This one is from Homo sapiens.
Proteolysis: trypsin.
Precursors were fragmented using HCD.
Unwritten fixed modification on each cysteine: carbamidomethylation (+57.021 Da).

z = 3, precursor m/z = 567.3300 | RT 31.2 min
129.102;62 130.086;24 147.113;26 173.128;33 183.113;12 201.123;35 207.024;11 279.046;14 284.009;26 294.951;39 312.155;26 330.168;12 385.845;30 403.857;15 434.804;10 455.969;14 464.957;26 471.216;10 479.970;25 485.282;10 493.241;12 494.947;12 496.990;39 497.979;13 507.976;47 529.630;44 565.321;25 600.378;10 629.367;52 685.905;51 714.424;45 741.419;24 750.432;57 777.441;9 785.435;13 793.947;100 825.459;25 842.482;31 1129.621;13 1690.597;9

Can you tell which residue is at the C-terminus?
Lysine [K].

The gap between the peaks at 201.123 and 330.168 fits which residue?
The gap equals 129.045 and corresponds to glutamate (E), which has a residue mass of 129.043.

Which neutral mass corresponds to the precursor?
Computed: 1698.968 Da. Method: (m/z − 1.00728) × 3.

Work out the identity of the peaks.
147.113: y1 +K; 600.378: y5; 714.424: y6 +N; 842.482: y7 +Q; 1129.621: y10 +STV; 565.321: y10²⁺; 629.367: y11²⁺ +K; 685.905: y12²⁺ +L; 750.432: y13²⁺ +E; 793.947: y14²⁺ +S; 529.630: y14³⁺; 201.123: b2 +LS; 330.168: b3 +E; 777.441: b14²⁺; 129.102: y1-H2O; 130.086: y1-NH3; 825.459: y7-NH3; 785.435: y14-NH3²⁺; 183.113: b2-H2O; 312.155: b3-H2O; 741.419: b7-H2O; 173.128: a2

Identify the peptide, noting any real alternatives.
LSELKSTVQNSRPIK
Estimated probability: 99%